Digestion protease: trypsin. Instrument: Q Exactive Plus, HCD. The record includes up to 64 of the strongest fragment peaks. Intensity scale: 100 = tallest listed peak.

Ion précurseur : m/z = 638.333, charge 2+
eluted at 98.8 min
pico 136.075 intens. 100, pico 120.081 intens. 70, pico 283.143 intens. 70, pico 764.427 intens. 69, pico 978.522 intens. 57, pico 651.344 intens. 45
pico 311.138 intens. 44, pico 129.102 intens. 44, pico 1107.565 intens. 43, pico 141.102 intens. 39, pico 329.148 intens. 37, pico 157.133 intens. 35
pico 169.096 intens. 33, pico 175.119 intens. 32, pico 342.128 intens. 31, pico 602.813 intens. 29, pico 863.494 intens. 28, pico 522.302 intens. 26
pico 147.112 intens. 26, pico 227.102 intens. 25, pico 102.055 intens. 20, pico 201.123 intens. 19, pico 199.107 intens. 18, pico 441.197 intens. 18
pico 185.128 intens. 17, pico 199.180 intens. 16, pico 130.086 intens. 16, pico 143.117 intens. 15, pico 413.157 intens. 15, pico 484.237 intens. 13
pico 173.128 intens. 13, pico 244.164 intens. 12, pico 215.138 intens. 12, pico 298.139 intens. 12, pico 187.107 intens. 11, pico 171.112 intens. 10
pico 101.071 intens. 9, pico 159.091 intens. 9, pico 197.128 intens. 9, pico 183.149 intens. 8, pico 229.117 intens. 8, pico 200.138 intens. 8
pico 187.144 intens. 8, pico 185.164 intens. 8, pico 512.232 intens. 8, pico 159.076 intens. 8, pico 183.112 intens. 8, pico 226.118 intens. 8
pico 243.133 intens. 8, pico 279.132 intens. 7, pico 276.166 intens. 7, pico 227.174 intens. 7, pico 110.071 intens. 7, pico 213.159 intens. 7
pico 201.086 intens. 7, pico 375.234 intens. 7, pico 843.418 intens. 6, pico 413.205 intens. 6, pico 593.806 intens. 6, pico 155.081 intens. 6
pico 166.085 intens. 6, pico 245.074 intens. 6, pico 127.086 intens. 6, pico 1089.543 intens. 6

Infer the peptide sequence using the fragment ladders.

The precursor has m/z 638.333 and charge 2+, which gives a neutral mass of 1274.651 Da.

Starting from water plus a proton (19.018), the y series reads from the C-terminus:
y1 175.119: +156.101 = R
y2 276.166: +101.047 = T
y3 375.234: +99.068 = V
y4 522.302: +147.068 = F
y5 651.344: +129.042 = E
y6 764.427: +113.083 = L/I
y7 863.494: +99.067 = V
y8 978.522: +115.028 = D
y9 1107.565: +129.043 = E
From the final y ion to the whole peptide (MH+): 168.09 = a gap (could be A + P, in either order)

b ions, from the N-terminus, starting at a proton (1.007):
b2 169.096: +168.089 = a gap (could be A + P, in either order)
b3 298.139: +129.043 = E
b5 512.232: +214.093 = a gap (could be D + V, in either order)

These singly charged ions give only part of the sequence: [168.089]EDVLEFVTR. L is written for L/I.

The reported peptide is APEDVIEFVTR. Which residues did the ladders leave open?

168.089: AP, 168.090 by calculation
Peptide mass: 1274.651 Da (calculated).

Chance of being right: 0.99
Fragment matches: y1 +R (175.119), y2 +T (276.166), y3 +V (375.234), y4 +F (522.302), y5 +E (651.344), y6 +I (764.427), y7 +V (863.494), y8 +D (978.522), y9 +E (1107.565), y10²⁺ +P (602.813), b2 +AP (169.096), b3 +E (298.139), b5 +DV (512.232), y10-H2O²⁺ (593.806), a2 (141.102), a5 (484.237), int PED (342.128), int PEDV (441.197), Imm-E (102.055), Imm-F (120.081)